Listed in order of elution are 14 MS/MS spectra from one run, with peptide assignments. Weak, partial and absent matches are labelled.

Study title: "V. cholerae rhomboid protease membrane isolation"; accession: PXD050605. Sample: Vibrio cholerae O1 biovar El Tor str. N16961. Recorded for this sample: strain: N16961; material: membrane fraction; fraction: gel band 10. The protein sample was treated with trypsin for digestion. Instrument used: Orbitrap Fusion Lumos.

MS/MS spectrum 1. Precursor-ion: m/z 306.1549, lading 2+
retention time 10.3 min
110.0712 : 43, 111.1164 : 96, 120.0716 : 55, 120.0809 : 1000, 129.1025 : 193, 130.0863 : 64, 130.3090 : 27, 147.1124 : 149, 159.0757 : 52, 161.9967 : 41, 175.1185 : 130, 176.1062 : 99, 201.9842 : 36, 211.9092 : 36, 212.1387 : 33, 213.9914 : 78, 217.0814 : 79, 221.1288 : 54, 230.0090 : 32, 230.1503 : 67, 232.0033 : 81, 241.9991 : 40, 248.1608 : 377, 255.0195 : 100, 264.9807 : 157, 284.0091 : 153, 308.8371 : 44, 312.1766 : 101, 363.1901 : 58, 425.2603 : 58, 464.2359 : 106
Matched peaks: no ion series assigned
Putative peptide: no confident match
Precursor neutral mass: 610.295 Da

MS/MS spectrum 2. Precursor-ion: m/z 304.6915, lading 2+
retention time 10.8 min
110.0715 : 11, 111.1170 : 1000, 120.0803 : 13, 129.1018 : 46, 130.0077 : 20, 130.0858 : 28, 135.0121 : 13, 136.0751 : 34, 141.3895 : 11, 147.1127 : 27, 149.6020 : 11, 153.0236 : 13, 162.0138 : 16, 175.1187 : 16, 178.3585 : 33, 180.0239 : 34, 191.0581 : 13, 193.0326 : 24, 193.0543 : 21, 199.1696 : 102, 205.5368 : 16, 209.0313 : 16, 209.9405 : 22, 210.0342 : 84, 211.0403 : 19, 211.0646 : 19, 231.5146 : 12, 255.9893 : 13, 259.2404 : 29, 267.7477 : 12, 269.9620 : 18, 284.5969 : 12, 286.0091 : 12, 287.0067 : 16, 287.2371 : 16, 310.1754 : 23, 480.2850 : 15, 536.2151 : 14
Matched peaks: no ion series assigned
Putative peptide: unknown
Precursor neutral mass: 607.368 Da

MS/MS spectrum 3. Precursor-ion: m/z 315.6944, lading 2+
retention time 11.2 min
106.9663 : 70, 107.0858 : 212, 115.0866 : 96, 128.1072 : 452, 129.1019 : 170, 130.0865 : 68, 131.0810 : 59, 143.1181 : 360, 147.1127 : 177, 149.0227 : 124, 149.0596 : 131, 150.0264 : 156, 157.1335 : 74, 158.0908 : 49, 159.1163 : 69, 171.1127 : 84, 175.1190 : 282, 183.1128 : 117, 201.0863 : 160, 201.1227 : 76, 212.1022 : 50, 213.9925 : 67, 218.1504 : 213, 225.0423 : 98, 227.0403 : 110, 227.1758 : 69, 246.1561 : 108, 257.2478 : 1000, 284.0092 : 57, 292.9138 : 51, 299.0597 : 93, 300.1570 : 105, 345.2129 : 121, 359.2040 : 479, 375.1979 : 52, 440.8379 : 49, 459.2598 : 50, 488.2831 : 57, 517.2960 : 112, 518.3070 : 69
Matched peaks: no ion series assigned
Putative peptide: unassigned
Precursor neutral mass: 629.374 Da

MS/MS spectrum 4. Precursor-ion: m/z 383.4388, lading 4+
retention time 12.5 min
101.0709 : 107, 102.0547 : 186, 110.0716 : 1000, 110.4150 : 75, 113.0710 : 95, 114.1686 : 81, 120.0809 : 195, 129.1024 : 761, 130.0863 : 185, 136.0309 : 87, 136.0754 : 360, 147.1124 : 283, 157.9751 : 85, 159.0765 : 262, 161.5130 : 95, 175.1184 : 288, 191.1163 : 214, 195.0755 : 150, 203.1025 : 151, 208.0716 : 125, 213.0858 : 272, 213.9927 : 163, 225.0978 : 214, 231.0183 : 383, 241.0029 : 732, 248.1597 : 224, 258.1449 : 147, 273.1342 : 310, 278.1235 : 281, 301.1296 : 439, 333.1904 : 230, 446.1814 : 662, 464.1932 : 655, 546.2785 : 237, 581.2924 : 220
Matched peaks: no ion series assigned
Putative peptide: none found
Precursor neutral mass: 1529.726 Da

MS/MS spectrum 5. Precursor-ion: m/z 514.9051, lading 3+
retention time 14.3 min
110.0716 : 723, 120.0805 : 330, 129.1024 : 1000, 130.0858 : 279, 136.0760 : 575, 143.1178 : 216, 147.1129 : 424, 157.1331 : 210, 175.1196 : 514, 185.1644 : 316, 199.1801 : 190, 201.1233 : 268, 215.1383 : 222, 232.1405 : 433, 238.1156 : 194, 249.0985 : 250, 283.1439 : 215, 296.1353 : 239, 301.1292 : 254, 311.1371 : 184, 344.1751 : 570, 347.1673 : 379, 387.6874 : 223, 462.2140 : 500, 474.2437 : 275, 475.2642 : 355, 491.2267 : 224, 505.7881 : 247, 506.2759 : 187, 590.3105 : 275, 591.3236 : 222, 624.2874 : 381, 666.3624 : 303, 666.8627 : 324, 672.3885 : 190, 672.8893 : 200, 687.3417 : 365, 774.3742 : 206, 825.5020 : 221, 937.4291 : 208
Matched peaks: no ion series assigned
Putative peptide: unassigned
Precursor neutral mass: 1541.693 Da

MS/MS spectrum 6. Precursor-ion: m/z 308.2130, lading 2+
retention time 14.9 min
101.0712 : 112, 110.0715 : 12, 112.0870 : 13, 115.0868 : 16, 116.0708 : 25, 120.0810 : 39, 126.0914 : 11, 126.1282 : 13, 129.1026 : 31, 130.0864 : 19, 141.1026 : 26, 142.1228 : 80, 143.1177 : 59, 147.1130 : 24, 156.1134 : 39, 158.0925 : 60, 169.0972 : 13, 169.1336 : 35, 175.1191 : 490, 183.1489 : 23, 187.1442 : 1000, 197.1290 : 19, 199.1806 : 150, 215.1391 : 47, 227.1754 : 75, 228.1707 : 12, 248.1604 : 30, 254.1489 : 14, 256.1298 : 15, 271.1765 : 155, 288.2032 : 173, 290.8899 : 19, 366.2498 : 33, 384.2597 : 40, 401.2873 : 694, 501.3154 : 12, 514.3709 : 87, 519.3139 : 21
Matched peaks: no ion series assigned
Putative peptide: no confident match
Precursor neutral mass: 614.411 Da

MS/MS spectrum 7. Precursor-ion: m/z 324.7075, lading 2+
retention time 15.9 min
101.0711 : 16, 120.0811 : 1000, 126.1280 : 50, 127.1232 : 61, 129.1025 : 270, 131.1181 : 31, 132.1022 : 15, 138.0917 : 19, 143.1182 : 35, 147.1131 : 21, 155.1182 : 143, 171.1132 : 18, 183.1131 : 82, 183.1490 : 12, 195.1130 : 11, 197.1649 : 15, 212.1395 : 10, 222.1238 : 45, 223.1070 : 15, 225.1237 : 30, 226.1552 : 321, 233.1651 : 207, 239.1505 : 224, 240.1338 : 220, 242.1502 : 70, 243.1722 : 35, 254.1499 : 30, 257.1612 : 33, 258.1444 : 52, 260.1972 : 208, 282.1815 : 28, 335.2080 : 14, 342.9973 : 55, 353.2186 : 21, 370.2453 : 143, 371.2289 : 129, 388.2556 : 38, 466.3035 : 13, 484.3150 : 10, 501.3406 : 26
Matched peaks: no ion series assigned
Putative peptide: no reliable match
Precursor neutral mass: 647.400 Da

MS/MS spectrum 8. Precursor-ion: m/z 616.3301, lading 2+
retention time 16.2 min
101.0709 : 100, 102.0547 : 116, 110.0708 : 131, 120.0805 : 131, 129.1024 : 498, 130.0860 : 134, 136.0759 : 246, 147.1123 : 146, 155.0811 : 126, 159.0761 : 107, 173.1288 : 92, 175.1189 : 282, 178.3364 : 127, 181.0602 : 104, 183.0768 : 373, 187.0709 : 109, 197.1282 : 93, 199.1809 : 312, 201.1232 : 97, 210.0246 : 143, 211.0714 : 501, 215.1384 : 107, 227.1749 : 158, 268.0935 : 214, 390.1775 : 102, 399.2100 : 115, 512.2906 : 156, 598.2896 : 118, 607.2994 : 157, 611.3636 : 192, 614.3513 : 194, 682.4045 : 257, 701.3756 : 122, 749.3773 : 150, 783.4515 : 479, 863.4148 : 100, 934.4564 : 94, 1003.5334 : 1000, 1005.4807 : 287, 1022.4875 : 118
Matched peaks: no ion series assigned
Putative peptide: not identified
Precursor neutral mass: 1230.646 Da

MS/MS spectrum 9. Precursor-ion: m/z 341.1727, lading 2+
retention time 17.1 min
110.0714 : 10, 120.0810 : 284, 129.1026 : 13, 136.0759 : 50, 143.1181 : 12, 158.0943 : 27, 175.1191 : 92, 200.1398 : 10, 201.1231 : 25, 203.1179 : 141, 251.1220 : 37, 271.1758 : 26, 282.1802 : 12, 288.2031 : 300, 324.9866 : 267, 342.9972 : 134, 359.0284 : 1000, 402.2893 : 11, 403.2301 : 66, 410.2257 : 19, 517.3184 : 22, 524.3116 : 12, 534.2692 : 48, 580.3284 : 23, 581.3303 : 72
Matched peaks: no ion series assigned
Putative peptide: unassigned
Precursor neutral mass: 680.331 Da

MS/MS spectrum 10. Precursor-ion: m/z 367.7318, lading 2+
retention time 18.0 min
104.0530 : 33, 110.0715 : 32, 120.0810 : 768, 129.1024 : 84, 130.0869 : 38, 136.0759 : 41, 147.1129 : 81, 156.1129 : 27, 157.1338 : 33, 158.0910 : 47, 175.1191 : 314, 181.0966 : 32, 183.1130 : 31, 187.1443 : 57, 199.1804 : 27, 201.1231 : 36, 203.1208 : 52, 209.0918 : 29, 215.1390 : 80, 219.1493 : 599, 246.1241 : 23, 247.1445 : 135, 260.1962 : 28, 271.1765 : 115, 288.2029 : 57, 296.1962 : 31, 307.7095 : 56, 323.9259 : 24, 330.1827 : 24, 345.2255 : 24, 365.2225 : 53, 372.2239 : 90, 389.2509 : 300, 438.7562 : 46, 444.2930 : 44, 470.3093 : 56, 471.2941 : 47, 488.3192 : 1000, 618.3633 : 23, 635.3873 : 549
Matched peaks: no ion series assigned
Putative peptide: none found
Precursor neutral mass: 733.449 Da

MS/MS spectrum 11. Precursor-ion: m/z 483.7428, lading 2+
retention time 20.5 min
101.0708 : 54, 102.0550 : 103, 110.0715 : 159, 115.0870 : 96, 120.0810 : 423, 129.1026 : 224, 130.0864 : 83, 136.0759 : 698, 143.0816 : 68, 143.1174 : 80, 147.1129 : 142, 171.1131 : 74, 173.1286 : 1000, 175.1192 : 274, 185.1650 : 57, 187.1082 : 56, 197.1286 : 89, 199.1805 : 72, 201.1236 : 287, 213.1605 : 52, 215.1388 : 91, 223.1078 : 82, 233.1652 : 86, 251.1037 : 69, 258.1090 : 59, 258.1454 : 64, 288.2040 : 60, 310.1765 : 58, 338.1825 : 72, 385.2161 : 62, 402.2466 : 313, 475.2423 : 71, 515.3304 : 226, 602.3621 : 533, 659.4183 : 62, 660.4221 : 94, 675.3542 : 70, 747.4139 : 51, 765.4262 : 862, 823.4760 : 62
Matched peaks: no ion series assigned
Putative peptide: no reliable match
Precursor neutral mass: 965.471 Da

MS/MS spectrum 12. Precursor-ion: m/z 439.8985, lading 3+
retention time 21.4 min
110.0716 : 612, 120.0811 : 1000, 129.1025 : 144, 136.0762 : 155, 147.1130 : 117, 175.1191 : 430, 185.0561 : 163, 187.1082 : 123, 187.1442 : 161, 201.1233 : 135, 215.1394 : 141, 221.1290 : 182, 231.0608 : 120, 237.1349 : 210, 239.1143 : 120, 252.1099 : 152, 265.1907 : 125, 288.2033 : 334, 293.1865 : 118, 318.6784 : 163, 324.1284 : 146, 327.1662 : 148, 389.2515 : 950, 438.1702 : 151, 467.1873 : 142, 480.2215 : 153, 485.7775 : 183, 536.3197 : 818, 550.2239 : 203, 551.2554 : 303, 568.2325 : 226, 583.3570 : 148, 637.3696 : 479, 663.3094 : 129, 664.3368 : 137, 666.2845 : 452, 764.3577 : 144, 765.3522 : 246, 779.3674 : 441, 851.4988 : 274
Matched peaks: no ion series assigned
Putative peptide: no confident match
Precursor neutral mass: 1316.674 Da

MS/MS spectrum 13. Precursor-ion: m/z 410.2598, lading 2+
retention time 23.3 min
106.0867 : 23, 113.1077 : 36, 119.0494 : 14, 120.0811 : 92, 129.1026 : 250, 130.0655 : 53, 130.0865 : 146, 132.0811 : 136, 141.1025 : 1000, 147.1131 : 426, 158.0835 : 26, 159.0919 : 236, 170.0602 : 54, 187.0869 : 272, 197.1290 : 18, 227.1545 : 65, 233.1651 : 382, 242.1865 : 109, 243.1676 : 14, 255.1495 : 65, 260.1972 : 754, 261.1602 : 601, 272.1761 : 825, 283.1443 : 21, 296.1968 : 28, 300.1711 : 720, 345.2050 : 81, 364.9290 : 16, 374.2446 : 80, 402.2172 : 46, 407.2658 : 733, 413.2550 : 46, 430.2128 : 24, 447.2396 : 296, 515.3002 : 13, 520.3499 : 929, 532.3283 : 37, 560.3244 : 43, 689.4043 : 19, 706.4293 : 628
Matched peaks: no ion series assigned
Putative peptide: not identified
Precursor neutral mass: 818.505 Da

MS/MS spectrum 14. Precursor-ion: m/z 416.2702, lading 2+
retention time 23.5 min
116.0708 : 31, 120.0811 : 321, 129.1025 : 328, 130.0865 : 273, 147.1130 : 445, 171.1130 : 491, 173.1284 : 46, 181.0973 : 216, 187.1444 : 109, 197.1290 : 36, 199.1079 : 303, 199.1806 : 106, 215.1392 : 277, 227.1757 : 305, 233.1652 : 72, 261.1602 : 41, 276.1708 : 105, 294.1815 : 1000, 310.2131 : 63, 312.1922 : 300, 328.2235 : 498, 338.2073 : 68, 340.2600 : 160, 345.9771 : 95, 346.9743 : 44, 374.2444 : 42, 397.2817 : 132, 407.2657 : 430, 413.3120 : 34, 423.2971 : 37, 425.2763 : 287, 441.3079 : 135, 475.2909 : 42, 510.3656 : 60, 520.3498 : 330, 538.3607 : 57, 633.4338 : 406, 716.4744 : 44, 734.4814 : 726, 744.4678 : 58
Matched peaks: no ion series assigned
Putative peptide: no reliable match
Precursor neutral mass: 830.526 Da